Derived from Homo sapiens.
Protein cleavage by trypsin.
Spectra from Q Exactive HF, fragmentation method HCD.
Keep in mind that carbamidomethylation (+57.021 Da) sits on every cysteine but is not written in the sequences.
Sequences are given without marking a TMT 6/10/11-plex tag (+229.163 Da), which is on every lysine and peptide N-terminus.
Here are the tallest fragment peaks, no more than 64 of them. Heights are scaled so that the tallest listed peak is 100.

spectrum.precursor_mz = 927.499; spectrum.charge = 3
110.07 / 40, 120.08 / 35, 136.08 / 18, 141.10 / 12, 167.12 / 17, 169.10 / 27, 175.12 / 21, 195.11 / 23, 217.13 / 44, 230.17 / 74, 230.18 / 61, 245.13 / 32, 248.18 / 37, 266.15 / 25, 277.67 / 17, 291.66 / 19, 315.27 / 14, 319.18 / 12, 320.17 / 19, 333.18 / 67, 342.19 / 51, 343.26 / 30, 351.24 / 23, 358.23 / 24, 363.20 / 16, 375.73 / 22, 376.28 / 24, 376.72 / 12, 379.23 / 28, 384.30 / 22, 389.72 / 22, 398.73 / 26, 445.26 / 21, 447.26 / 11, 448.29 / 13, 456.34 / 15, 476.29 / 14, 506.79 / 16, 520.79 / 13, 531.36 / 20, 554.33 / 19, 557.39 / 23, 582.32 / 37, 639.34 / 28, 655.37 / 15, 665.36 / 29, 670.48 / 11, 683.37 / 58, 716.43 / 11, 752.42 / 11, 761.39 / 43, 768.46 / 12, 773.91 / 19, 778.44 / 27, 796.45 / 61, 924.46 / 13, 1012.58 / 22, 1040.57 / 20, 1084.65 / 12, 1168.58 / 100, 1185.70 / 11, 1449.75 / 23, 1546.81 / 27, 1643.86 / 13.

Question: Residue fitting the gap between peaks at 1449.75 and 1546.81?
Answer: With a residue mass of 97.05, proline (P) matches the gap of 97.06.

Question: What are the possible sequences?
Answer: QSHTLPFPPPPALPFYPASAYPR
Est. probability: 0.99
Lower-ranked matches: nothing close

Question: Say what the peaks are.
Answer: {"175.12": "y1 +R", "761.39": "y7", "924.46": "y8 +Y", "1168.58": "y10 +PF", "1449.75": "y13 +PAL", "1546.81": "y14 +P", "773.91": "y14++", "1643.86": "y15 +P", "358.23": "b1 +Q", "445.26": "b2 +S", "582.32": "b3 +H", "291.66": "b3++", "683.37": "b4 +T", "342.19": "b4++", "796.45": "b5 +L", "398.73": "b5++", "447.26": "b6++ +P", "1040.57": "b7 +F", "520.79": "b7++", "245.13": "y4-NH3++", "665.36": "b4-H2O", "333.18": "b4-H2O++", "778.44": "b5-H2O", "389.72": "b5-H2O++", "554.33": "a3", "655.37": "a4", "768.46": "a5", "1012.58": "a7", "141.10": "internal-PA-CO", "167.12": "internal-PP-CO", "169.10": "internal-PA", "195.11": "internal-PP", "266.15": "internal-PPA", "363.20": "internal-PPPA", "379.23": "internal-PPAL", "476.29": "internal-PPPAL", "110.07": "imm. H", "120.08": "imm. F", "136.08": "imm. Y", "230.17": "whole tag"}